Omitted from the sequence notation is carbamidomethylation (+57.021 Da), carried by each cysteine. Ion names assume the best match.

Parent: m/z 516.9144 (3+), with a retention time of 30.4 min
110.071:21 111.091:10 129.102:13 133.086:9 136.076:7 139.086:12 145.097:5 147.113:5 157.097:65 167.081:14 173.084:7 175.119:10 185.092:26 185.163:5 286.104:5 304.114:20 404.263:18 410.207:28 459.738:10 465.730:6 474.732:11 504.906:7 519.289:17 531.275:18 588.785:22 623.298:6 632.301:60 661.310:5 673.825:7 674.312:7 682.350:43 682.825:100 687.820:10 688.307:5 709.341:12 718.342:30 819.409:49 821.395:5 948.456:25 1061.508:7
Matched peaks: 110.07 (H immonium), 136.08 (Y immonium), 157.10 (a2+), 167.08 (b2-H2O+), 175.12 (y1+), 185.09 (b2+), 286.10 (int(TSD-H2O)), 304.11 (int(TSD)), 404.26 (y3+), 410.21 (y6++), 465.73 (y7-H2O++), 474.73 (y7++), 519.29 (y4+), 531.28 (y8++), 588.79 (y9++), 623.30 (y10-H2O++), 632.30 (y10++), 673.83 (y11-H2O++), 674.31 (y11-NH3++), 682.35 (y5+), 682.83 (y11++), 687.82 (b12++), 709.34 (y12-H2O++), 718.34 (y12++), 819.41 (y6+), 948.46 (y7+)
Sequences that fit:
#1 (+42.01)-AATSDLEHYDKTR, 99%
Mods: acetylation on the N-terminus
Calculated mass: 1547.7216 Da
Bonds covered: 11 of 12
Protein match: Nucleobindin-2 (NUCB2, P80303)
Position in protein: 161-173
Species: Homo sapiens
Measured neutral mass: 1547.721 Da
Residues the ladder does not order: K11-T12

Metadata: The sample was taken from Homo sapiens. Digestion protease: trypsin. Fragmentation was carried out by HCD.